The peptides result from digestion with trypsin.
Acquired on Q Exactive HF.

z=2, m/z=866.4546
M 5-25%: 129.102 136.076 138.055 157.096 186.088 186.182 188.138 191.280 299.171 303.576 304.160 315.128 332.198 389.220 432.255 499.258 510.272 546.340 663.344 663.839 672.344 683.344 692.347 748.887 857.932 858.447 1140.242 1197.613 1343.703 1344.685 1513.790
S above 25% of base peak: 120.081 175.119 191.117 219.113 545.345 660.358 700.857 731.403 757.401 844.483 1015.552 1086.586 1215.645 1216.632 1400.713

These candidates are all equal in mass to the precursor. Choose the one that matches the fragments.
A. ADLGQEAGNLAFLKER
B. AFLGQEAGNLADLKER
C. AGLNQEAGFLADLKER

Best fit: B
Looking at matched b and y ions, we get 4 for A, 19 for B and 7 for C.

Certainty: firm, 99%
Assignments: 175.119 y1, 304.160 y2, 432.255 y3, 545.345 y4, 660.358 y5, 731.403 y6, 844.483 y7, 1015.552 y9, 1086.586 y10, 1215.645 y11, 1343.703 y12, 672.344 y12²⁺, 1400.713 y13, 700.857 y13²⁺, 1513.790 y14, 757.401 y14²⁺, 219.113 b2, 332.198 b3, 389.220 b4, 1197.613 y11-H2O, 663.344 y12-H2O²⁺, 663.839 y12-NH3²⁺, 692.347 y13-NH3²⁺, 748.887 y14-NH3²⁺, 499.258 b5-H2O, 191.117 a2, 857.932 precursor-NH3²⁺, 186.088 GQ internal, 299.171 LGQ internal, 315.128 GQE internal, 120.081 F immonium